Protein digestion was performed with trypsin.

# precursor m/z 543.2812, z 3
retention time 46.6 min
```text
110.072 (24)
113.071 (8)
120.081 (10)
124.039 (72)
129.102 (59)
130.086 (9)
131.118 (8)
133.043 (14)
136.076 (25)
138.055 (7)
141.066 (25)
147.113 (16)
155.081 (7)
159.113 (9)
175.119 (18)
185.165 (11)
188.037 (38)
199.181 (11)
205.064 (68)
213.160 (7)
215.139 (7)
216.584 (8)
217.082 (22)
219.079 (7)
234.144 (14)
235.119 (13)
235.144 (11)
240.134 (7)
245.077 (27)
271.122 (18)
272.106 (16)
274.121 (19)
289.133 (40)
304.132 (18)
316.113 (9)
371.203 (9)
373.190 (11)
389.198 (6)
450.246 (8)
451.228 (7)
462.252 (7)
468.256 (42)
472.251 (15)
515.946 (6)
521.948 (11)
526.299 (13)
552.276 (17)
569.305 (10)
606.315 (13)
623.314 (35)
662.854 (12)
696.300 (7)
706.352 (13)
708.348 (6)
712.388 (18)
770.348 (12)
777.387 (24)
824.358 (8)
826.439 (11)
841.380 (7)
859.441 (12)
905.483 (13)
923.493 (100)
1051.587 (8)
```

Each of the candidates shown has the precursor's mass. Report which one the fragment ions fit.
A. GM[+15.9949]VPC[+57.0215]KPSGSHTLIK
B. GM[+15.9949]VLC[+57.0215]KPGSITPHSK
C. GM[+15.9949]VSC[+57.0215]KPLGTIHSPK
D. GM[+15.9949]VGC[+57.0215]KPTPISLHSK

The answer is GM[+15.9949]VLC[+57.0215]KPGSITPHSK, option B. Match counts for b and y ions: 5 for A, 15 for B, 6 for C and 7 for D.

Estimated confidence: 99%
Marked peaks: 110.072 = imm. H, 129.102 = y1-H2O, 130.086 = y1-NH3, 133.043 = imm. C(cam), 141.066 = b2-CH4SO, 147.113 = y1, 155.081 = internal-PG, 185.165 = internal-VL-CO, 205.064 = b2, 213.160 = internal-VL, 215.139 = internal-IT, 234.144 = y2, 235.119 = internal-PH, 240.134 = b3-CH4SO, 274.121 = internal-LC[+57.0215], 289.133 = internal-C[+57.0215]K, 304.132 = b3, 371.203 = y3, 373.190 = internal-VLC[+57.0215], 450.246 = y4-H2O, 451.228 = y4-NH3, 462.252 = y9 2+, 468.256 = y4, 521.948 = p-CH4SO 3+, 526.299 = y10 2+, 552.276 = y5-NH3, 569.305 = y5, 606.315 = y11 2+, 662.854 = y12 2+, 712.388 = y13 2+, 777.387 = y14-NH3 2+, 826.439 = y8, 905.483 = y9-H2O, 923.493 = y9, 1051.587 = y10